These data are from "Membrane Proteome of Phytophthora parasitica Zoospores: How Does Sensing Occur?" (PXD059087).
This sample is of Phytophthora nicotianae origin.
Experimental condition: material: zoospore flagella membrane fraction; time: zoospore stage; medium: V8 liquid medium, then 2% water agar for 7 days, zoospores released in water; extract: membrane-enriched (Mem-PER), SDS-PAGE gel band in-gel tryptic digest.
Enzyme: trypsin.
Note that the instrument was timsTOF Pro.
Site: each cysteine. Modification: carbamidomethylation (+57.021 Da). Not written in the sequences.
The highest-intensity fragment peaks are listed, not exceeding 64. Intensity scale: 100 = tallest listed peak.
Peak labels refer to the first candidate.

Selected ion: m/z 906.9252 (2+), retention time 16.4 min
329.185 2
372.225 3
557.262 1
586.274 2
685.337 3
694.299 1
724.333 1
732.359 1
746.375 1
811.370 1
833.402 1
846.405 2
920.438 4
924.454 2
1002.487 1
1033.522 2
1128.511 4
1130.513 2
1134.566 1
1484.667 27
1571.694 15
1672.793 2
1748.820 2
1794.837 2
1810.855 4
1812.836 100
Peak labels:
329.185  b4
586.274  b6
685.337  b7
694.299  y12(2+)
724.333  y6
811.370  y7
924.454  y8
1002.487  b10
1128.511  y10
1484.667  y13
1571.694  y14
1812.836  precursor
Best hit: AAVSPCVGM[Oxidation]ISSCQTTK
ID confidence: confident
Mods: oxidation on M9
Elemental formula: C72H125N21O27S3
Calculated mass: 1811.8216 Da
Precursor mass error: +7.9 ppm
Cleavages seen: 8 of 16
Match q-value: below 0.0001
Neutral mass: 1811.836 Da
Order not shown by the fragments: A1-V3, G8-M9, S12-K17